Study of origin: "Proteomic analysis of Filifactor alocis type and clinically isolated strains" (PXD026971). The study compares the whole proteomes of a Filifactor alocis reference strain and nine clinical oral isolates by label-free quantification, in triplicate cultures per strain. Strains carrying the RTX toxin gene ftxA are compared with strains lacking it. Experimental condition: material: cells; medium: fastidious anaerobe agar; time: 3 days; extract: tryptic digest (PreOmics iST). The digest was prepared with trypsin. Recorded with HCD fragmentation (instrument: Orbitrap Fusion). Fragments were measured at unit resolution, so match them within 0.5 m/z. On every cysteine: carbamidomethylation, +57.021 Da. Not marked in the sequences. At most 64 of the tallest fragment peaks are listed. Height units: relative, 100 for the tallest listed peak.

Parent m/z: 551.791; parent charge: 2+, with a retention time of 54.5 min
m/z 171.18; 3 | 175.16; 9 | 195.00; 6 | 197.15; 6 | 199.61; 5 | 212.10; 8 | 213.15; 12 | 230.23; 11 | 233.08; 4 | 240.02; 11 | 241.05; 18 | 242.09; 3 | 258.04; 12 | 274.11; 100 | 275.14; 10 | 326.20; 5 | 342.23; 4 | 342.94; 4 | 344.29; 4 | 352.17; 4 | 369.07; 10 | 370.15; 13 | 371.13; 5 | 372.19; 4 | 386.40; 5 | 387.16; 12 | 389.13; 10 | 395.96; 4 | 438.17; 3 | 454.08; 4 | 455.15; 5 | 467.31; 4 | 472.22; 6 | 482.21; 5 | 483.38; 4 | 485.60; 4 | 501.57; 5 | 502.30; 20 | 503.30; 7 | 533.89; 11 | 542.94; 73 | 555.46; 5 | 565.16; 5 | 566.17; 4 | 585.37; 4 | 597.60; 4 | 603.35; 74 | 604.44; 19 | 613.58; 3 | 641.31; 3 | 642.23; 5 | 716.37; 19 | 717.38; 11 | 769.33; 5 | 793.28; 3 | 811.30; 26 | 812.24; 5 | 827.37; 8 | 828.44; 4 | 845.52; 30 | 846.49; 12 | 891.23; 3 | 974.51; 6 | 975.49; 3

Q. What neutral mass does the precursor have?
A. The expression (m/z − 1.00728) × 2 evaluates to 1101.567 Da.

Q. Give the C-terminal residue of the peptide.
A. The residue is arginine (R).

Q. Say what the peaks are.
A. 175.16 y1 +R, 274.11 y2 +V, 389.13 y3 +D, 502.30 y4 +L, 603.35 y5 +T, 716.37 y6 +I, 845.52 y7 +E, 974.51 y8 +E, 258.04 b2 +QE, 387.16 b3 +E, 585.37 y5-H2O, 827.37 y7-H2O, 240.02 b2-H2O, 241.05 b2-NH3, 369.07 b3-H2O, 370.15 b3-NH3, 482.21 b4-H2O, 811.30 b7-H2O, 230.23 a2, 542.94 parent-H2O 2+, 503.30 y4 13C, 604.44 y5 13C, 717.38 y6 13C, 846.49 y7 13C, 975.49 y8 13C

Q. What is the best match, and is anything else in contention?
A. QEEITLDVR
Probability correct: 99%
Could also be: nothing close

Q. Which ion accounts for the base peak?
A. What appears at m/z 274.11 is y2, namely the last 2 residues (VR), charge 1+.

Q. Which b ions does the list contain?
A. b2 and b3.